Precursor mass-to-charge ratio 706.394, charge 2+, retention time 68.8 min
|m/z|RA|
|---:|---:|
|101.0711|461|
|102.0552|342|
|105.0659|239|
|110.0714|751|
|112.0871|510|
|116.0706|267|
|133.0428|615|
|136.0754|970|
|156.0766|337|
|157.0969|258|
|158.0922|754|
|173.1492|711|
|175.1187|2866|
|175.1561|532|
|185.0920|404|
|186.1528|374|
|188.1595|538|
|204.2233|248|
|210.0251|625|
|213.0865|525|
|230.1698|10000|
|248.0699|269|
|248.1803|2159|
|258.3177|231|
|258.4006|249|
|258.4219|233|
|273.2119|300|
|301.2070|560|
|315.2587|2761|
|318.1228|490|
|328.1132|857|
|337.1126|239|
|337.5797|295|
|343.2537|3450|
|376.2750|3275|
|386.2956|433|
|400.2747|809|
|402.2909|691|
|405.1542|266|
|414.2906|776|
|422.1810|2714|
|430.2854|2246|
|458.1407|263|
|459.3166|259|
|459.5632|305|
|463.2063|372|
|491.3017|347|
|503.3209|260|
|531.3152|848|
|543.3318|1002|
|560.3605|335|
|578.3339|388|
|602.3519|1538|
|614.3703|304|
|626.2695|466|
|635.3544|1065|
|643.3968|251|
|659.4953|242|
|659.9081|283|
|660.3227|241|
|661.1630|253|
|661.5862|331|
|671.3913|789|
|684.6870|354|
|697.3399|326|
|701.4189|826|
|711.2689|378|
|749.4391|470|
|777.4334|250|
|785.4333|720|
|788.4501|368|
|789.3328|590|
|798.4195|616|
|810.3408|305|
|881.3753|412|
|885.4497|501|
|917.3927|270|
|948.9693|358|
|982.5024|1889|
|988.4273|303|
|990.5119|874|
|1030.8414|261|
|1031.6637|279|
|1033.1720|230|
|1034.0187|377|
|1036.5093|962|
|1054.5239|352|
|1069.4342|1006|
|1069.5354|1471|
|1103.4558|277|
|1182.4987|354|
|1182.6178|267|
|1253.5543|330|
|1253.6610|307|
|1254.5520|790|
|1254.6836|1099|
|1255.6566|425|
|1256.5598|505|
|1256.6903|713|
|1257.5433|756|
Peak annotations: 376.2750 (y1 +K(tmt)) | 491.3017 (y2 +D) | 578.3339 (y3 +S) | 635.3544 (y4 +G) | 798.4195 (y5 +Y) | 885.4497 (y6 +S) | 982.5024 (y7 +P) | 1069.5354 (y8 +S) | 343.2537 (b1 +(tmt)-L) | 430.2854 (b2 +S) | 614.3703 (b4 +PS) | 777.4334 (b5 +Y) | 1036.5093 (b8 +GSD) | 315.2587 (a1) | 402.2909 (a2) | 749.4391 (a5) | 136.0754 (imm Y) | 230.1698 (cleaved tag)
Sequences that fit:
  (tmt)-LSPSYGSDK(tmt) - 99%
Matched intensity: 41%
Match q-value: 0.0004
From protein: Microtubule-associated serine/threonine-protein kinase 4 (Mast4, Q811L6)
Organism: Mus musculus
Likely co-fragmented peptide: (tmt)-LGMAVSSDSC(cam)R [z=2] - 175.1187 (y1) | 400.2747 (b2) | 422.1810 (y3) | 531.3152 (b3) | 602.3519 (b4) | 701.4189 (b5) | 711.2689 (y6) | 788.4501 (b6) | 810.3408 (y7) | 881.3753 (y8) | 990.5119 (b8) | 1069.4342 (y10)

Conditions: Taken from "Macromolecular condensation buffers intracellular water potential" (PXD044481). The sample comes from Mus musculus. Experimental condition: material: primary lung fibroblasts; tmt channels: control, hypoosmotic, hyperosmotic, low temperature, high temperature (duplicates) mixed in one run. Peptides were produced with trypsin as the protease. The spectra come from Q Exactive, and fragmentation was by HCD.